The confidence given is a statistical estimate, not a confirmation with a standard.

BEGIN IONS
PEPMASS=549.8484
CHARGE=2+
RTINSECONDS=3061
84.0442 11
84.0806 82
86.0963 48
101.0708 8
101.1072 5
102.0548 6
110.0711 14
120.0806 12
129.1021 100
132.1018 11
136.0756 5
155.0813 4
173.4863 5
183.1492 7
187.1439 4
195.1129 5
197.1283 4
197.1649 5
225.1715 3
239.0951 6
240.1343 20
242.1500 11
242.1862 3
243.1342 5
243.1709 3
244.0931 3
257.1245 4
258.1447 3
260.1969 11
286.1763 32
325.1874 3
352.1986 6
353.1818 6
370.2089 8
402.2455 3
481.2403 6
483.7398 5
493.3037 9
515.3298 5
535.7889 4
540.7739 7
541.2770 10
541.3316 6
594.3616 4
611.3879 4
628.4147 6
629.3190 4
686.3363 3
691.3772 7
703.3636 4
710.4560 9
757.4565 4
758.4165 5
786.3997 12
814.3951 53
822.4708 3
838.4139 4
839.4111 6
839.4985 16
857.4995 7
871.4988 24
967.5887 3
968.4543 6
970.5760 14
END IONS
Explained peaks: 84.0442 Imm-E-H2O, 84.0806 Imm-K-NH3, 86.0963 Imm-L/I, 101.0708 Imm-Q, 101.1072 a1, 102.0548 Imm-E, 132.1018 y1, 242.1862 b2, 243.1709 y2-NH3, 260.1969 y2, 370.2089 internal LQQ, 541.3316 precursor-NH3^2, 594.3616 b5-NH3, 611.3879 b5, 710.4560 b6, 822.4708 b7-NH3, 839.4985 b7, 967.5887 b8
Assignment: KLQQLVEKI
Confidence: very strong
Also possible: none close
Modifications: none | Calculated mass: 1097.6808 Da | Backbone bonds with an ion: 5 of 8 | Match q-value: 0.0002 | Source protein: Sal-like protein 2 (SALL2, Q9Y467) | Location: 591-599 | Precursor neutral mass: 1097.682 Da

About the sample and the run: The sample material stems from Homo sapiens. The study characterises the HLA class I immunopeptidome of an Ewing sarcoma cell line expressing HLA-A*02:01 to find presented epitopes of the tumour-associated antigen LOXHD1. Cells were analysed before and after interferon gamma exposure, and the eluted peptides were fractionated into pools before LC-MS. Sample details: run type: fraction series; strain: SK-N-MC expressing HLA-A*02:01; material: cells; health: Ewing sarcoma; treatment: interferon gamma; dose: 100 IU/mL; time: 24 h; extract: HLA class I peptides (bb7.2 immunoprecipitation); fraction: 1. Enzyme field: none; sample not digested. Peptides were fragmented with HCD and the spectra were recorded on Orbitrap Fusion.